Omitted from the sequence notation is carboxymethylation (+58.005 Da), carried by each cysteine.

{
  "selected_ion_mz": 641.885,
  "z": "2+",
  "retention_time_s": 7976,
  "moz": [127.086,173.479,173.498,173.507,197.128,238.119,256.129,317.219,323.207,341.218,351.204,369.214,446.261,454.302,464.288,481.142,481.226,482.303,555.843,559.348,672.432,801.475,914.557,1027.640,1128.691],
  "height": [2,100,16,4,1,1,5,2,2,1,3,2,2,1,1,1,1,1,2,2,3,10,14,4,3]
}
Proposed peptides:
1) GPTLIELLEGLK | 0.99
Mods: none | Elemental formula: C59H103N13O18 | Monoisotopic mass: 1281.7544 Da | Share of listed intensity explained: 32%
Peak annotations:
127.086,a2
238.119,b3-H2O
256.129,b3
317.219,y3
341.218,a4
351.204,b4-H2O
369.214,b4
446.261,y4
454.302,a5
464.288,b5-H2O
482.303,b5
555.843,y10-H2O^2
559.348,y5
672.432,y6
801.475,y7
914.557,y8
1027.640,y9
1128.691,y10

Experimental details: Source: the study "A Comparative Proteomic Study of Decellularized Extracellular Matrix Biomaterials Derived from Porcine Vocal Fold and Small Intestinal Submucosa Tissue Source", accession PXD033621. The sample derives from Sus scrofa. The sample: material: small intestinal submucosa; treatment: decellularized (commercial). The protease used was trypsin. Measurements were performed with Orbitrap Fusion as the instrument.